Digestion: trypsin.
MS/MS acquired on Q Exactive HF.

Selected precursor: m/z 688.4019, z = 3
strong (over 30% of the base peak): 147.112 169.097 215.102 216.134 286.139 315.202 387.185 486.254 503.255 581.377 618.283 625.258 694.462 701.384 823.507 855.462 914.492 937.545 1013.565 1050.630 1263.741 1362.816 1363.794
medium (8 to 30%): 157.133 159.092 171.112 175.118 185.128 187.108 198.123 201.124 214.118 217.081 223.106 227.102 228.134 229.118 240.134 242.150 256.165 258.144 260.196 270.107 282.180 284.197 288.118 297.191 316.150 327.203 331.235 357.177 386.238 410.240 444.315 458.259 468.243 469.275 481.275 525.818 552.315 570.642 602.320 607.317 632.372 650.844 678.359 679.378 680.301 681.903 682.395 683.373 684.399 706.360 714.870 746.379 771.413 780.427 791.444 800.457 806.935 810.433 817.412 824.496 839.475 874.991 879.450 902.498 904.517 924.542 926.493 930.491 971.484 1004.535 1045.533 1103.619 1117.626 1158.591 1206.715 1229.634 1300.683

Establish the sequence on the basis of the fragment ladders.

Precursor (3+) at m/z 688.4019: neutral mass 2062.184 Da.

Starting from water plus a proton (19.018), the y series reads from the C-terminus:
y1 147.112: +128.094 = K
y2 260.196: +113.084 = L/I
y3 331.235: +71.039 = A
y4 444.315: +113.080 = L/I
y5 581.377: +137.062 = H
y6 694.462: +113.085 = L/I
y7 823.507: +129.045 = E
y8 937.545: +114.038 = N
y9 1050.630: +113.085 = L/I
y(n) 1206.715: +156.085 = a mass that would fit R, or G + V
y(n) 1263.741: +57.026 = G
y(n) 1362.816: +99.075 = V
Between the last y ion and the whole peptide (MH+): 700.38 = an unassigned stretch

The b series is read from the N-terminus and starts from a proton (1.007):
b2 216.134: +215.127 = a mass that would fit K + S
b3 315.202: +99.068 = V
b4 386.238: +71.036 = A
b6 602.320: +216.082 = a mass that would fit D + T, or E + S
b7 701.384: +99.064 = V
b8 800.457: +99.073 = V
b(n) 914.492: +114.035 = perhaps N, or G + G
b(n) 1013.565: +99.073 = V

b 914.492 plus y 1206.715 differs from the neutral mass plus two protons by 57.01 = G

These singly charged ions give only part of the sequence: [215.127 Da]VA[216.082 Da]VVGGVLNELHLALK. Mass does not tell L from I, so L stands for either.

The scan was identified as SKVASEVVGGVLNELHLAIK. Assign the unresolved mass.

The gap of 215.127 is SK, calculated 215.127.
The gap of 216.082 is SE, calculated 216.075.
Peptide mass: 2062.179 Da (calculated).

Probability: 0.99
Annotated peaks: 1263.741 -> y12 | 937.545 -> y8 | 216.134 -> b2 | 1050.630 -> y9 | 914.492 -> b10 | 315.202 -> b3 | 581.377 -> y5 | 1013.565 -> b11 | 147.112 -> y1 | 387.185 -> internal VASE | 701.384 -> b7 | 1362.816 -> y13 | 694.462 -> y6 | 823.507 -> y7 | 297.191 -> b3-H2O | 1206.715 -> y11 | 444.315 -> y4 | 525.818 -> y9^2+ | 386.238 -> b4 | 258.144 -> internal VAS | 316.150 -> internal SEV | 171.112 -> internal VA | 800.457 -> b8 | 260.196 -> y2 | 331.235 -> y3 | 632.372 -> y12^2+ | 874.991 -> y17^2+ | 185.128 -> internal LA | 157.133 -> internal LA-CO | 681.903 -> y13^2+ | 469.275 -> y8^2+ | 288.118 -> internal ASE | 682.395 -> p-H2O^3+ | 839.475 -> y16^2+ | 229.118 -> internal EV | 214.118 -> internal VGG | 198.123 -> b2-H2O | 256.165 -> internal VVG | 240.134 -> internal VAS-H2O | 217.081 -> internal SE | 270.107 -> internal ASE-H2O | 357.177 -> internal LNE | 602.320 -> b6 | 201.124 -> internal EV-CO | 683.373 -> b7-H2O | 327.203 -> internal VLN | 228.134 -> b5-H2O^2+ | 902.498 -> b18^2+ | 924.542 -> y18^2+ | 810.433 -> b16^2+